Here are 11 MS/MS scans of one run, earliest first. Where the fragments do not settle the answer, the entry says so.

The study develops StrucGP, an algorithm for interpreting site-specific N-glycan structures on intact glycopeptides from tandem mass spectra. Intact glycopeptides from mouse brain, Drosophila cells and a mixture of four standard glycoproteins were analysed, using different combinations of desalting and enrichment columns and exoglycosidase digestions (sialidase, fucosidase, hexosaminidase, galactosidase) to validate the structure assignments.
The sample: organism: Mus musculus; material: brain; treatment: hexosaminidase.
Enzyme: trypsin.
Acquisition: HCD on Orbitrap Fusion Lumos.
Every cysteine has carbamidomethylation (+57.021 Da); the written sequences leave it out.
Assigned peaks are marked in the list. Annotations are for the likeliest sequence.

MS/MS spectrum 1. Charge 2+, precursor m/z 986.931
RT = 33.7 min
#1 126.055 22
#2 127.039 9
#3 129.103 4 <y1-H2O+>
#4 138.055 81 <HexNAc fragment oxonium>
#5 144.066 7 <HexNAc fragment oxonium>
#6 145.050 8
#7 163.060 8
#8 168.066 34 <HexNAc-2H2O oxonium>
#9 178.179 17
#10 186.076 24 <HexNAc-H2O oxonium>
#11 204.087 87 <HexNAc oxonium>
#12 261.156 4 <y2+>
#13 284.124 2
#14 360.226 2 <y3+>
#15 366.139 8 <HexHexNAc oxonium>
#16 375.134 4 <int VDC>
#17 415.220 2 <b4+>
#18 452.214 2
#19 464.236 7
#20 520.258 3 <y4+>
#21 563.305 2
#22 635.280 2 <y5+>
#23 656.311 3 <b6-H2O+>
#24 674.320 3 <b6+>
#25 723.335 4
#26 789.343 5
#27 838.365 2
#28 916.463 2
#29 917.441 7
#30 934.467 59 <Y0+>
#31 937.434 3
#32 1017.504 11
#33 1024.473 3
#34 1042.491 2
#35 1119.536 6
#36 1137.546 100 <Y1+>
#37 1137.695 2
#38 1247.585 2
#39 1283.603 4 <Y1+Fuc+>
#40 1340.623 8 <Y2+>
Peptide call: LSVDCVN(+1038.38)K [90%]

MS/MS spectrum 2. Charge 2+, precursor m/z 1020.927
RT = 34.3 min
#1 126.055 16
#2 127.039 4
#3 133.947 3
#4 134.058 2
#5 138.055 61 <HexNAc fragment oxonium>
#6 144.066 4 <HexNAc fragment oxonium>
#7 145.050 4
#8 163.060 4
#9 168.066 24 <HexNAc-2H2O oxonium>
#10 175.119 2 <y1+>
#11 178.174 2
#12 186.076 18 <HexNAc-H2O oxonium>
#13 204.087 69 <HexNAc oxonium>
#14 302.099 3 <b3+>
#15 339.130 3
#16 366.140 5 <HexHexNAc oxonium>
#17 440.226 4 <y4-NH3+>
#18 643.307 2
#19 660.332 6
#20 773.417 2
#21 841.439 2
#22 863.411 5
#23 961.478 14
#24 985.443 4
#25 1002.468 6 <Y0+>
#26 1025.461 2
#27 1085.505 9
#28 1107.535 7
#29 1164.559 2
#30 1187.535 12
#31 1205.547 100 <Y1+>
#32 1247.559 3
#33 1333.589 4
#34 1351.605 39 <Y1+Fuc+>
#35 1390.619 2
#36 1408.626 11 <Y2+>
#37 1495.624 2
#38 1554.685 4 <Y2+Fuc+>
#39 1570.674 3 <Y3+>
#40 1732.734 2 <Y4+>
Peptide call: EDGMLPAN(+1038.38)R [90%]

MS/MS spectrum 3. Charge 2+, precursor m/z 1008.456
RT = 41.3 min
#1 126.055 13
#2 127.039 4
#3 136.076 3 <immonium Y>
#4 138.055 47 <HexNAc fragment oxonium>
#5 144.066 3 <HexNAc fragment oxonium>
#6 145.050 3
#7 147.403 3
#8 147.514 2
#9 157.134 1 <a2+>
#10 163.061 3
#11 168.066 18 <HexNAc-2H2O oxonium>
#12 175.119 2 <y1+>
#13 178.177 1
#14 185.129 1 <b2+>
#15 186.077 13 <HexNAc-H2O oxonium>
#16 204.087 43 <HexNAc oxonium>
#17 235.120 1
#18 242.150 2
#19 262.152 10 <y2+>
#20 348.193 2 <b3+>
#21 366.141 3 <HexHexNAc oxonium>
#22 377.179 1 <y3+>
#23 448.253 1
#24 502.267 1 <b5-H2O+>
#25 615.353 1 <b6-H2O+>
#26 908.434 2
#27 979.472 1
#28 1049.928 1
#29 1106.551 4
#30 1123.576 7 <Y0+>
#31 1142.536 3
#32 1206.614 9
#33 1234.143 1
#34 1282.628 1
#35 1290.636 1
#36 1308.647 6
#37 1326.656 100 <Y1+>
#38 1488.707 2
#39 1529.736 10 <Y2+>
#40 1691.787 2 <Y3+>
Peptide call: LAYATIN(+892.32)DSR [90%]

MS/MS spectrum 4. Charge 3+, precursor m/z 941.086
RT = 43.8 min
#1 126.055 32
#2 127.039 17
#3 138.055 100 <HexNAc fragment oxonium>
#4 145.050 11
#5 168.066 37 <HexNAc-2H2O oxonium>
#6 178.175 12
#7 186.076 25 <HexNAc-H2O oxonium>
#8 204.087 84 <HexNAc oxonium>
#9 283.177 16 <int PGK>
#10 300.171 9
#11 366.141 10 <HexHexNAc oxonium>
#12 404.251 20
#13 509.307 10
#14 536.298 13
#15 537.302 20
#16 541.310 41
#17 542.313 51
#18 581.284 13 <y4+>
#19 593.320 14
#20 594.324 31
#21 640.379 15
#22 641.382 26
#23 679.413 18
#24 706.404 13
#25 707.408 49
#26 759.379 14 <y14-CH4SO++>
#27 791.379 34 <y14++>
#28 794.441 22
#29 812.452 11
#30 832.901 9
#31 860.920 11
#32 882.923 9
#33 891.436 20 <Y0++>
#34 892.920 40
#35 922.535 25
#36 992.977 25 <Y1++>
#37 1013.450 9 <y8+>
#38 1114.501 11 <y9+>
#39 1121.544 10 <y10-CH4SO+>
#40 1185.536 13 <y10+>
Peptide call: ISPGKNATGM(+15.99)EVGWYR with an N-glycan of about 1038 Da, composition not settled, taking the precursor as the M+1 isotope peak [90%]

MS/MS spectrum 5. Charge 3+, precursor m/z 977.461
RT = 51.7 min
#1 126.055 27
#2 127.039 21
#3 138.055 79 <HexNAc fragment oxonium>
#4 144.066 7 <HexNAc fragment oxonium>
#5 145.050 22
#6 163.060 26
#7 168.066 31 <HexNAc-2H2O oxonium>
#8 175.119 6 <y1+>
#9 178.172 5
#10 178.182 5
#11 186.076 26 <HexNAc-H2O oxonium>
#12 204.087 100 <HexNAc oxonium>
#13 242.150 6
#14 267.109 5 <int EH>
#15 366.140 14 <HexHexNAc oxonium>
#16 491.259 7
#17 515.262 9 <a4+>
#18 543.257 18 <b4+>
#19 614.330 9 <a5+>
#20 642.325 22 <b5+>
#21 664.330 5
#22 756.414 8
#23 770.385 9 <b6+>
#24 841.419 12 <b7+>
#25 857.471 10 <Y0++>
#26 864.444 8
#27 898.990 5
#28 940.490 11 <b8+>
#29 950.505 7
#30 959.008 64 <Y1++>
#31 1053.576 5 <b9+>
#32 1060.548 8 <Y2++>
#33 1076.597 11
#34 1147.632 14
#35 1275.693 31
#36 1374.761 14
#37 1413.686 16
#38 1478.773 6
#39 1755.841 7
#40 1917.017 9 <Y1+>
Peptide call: YLEHVQAVITVN(+1216.42)ATR [90%]

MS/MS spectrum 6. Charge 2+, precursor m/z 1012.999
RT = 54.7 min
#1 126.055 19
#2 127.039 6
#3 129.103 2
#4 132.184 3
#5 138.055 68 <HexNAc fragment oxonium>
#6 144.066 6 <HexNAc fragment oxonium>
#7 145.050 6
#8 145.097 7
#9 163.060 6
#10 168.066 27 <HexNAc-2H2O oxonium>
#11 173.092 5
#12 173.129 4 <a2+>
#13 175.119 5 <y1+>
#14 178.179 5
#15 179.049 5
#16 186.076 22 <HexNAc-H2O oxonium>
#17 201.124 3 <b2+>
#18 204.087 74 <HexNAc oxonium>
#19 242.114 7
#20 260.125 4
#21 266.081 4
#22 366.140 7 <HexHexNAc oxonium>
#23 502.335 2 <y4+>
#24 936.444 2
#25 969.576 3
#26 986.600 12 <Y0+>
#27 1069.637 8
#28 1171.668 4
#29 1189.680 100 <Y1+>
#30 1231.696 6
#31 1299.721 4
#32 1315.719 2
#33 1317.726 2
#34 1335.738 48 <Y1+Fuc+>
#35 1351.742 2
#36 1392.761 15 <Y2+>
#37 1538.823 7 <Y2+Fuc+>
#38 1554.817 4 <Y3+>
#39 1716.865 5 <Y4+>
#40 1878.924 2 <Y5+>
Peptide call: LSGNLTLLR, glycosylated (about 1038 Da of glycan, composition uncertain) [90%]

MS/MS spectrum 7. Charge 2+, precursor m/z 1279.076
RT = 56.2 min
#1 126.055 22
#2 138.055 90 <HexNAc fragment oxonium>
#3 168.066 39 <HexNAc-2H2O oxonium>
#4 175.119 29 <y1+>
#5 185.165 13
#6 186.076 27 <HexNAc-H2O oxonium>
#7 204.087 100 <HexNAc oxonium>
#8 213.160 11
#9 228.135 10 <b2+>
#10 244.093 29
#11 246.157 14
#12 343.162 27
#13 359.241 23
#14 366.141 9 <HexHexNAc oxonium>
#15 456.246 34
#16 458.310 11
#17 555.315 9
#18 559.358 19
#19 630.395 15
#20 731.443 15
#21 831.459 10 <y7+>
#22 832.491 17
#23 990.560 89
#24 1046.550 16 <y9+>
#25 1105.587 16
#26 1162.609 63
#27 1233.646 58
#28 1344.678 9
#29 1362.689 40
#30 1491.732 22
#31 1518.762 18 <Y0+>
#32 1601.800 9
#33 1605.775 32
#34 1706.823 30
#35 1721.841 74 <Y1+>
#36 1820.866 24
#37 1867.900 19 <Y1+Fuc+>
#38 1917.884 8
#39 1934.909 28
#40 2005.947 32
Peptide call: VQN(+1038.38)MSQSIEVLDR [90%]

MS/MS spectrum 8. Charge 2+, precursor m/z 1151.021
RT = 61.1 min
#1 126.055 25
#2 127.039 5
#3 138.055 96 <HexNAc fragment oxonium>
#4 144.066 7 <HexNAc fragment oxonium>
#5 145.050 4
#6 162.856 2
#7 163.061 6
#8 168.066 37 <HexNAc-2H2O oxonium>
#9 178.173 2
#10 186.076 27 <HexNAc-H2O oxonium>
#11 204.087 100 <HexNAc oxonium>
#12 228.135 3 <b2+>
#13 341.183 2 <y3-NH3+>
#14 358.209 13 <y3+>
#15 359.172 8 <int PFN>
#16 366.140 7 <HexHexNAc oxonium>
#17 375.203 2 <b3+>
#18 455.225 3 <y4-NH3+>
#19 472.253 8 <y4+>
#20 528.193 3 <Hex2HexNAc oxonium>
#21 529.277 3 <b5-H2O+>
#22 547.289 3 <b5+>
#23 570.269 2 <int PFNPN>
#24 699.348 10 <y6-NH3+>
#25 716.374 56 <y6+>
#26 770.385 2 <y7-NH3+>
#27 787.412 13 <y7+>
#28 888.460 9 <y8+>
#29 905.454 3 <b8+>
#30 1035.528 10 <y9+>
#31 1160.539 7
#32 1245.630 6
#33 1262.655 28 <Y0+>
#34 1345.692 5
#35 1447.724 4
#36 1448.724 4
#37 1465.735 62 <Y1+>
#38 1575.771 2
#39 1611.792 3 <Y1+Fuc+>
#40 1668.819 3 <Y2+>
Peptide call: IN(+1038.38)FTAPFNPNK [90%]

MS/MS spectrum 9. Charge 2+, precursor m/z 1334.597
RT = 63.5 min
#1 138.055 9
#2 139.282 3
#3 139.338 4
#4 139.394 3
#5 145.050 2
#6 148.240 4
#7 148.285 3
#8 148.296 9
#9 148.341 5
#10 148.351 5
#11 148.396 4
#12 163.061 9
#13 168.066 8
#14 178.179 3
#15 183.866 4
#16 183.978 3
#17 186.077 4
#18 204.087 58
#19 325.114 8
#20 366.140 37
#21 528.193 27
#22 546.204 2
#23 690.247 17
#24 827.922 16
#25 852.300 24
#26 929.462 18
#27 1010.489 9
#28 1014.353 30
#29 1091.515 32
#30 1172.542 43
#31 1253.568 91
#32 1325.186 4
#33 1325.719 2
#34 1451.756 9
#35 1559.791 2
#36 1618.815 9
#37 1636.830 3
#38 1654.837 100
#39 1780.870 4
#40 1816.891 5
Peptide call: unassigned

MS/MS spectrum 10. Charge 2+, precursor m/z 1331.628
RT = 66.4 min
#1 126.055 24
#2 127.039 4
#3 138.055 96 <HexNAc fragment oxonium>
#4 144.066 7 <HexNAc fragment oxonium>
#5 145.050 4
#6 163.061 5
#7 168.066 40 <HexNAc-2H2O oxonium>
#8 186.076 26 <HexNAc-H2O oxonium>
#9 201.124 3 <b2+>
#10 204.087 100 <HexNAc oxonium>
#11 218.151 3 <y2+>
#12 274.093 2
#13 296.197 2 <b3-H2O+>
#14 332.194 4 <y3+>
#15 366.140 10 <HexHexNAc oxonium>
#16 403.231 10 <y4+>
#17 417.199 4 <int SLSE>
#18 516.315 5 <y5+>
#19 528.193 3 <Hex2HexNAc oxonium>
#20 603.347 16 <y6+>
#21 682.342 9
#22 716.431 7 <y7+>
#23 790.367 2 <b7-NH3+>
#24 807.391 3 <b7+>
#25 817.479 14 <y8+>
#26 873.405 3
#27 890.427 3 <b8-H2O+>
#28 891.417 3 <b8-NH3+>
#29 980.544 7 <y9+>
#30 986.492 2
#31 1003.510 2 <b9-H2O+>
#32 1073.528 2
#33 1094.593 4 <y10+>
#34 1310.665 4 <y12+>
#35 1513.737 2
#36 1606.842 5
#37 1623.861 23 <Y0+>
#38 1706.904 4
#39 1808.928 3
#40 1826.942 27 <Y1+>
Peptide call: LSLSEN(+1038.38)YTLSIANAK [90%]

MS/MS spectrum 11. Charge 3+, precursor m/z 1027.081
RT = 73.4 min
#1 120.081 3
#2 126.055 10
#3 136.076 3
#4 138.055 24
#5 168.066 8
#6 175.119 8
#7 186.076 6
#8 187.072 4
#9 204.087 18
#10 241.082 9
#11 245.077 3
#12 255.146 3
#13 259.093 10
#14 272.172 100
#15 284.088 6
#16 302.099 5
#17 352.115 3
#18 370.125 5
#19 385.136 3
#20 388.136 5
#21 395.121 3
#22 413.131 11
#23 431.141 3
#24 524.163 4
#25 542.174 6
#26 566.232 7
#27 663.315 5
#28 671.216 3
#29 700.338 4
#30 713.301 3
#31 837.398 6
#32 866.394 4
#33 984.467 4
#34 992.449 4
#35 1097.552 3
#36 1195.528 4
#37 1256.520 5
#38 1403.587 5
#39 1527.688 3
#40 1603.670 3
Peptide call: unassigned